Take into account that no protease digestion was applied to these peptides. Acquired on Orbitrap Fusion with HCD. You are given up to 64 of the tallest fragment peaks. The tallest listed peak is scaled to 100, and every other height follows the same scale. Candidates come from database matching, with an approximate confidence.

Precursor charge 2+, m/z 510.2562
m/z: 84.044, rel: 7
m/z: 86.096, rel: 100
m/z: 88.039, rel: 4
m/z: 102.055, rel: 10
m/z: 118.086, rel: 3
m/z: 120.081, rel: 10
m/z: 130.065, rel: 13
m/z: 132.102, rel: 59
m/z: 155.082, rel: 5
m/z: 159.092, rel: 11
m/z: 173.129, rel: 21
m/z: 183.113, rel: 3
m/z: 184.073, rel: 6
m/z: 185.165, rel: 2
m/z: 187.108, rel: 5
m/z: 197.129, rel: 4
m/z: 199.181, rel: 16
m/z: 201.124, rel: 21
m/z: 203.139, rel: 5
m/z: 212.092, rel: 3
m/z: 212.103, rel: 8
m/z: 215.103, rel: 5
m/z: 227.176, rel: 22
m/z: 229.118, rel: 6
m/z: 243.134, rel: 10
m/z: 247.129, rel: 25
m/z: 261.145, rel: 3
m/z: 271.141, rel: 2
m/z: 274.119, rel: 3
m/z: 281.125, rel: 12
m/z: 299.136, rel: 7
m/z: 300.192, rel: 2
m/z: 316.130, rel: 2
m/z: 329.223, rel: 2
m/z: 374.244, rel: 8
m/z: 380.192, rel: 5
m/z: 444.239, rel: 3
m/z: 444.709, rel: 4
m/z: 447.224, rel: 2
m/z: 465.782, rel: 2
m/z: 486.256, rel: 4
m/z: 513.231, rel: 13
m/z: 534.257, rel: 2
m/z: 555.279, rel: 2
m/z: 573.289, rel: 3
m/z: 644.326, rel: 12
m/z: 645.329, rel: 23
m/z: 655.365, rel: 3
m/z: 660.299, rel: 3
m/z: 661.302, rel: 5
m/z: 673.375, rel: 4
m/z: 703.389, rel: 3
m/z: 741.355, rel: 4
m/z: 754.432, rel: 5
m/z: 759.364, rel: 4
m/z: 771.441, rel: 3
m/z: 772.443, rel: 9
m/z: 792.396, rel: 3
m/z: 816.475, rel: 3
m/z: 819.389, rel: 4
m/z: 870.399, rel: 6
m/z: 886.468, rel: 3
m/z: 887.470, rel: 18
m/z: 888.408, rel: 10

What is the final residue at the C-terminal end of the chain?
The residue is leucine or isoleucine (L/I).

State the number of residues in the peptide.
A total of 9 residues.

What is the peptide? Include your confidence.
SLVDASWEL (confident, 99%)

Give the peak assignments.
84.044 immonium E-H2O | 86.096 immonium L/I | 88.039 immonium D | 102.055 immonium E | 132.102 y1+ | 159.092 immonium W | 173.129 a2+ | 183.113 b2-H2O+ | 187.108 int. VD-CO | 201.124 b2+ | 215.103 int. VD | 243.134 y2-H2O+ | 261.145 y2+ | 274.119 int. SW | 300.192 b3+ | 316.130 int. WE | 447.224 y3+ | 486.256 b5+ | 534.257 y4+ | 555.279 b6-H2O+ | 573.289 b6+ | 741.355 b7-H2O+ | 759.364 b7+ | 819.389 y7+ | 870.399 b8-H2O+ | 888.408 b8+
Probably co-isolated: ILFPGGSVDL (2+), giving 227.176 b2+ | 247.129 y2+ | 374.244 b3+ | 644.326 y7+ | 771.441 b8+ | 886.468 b9+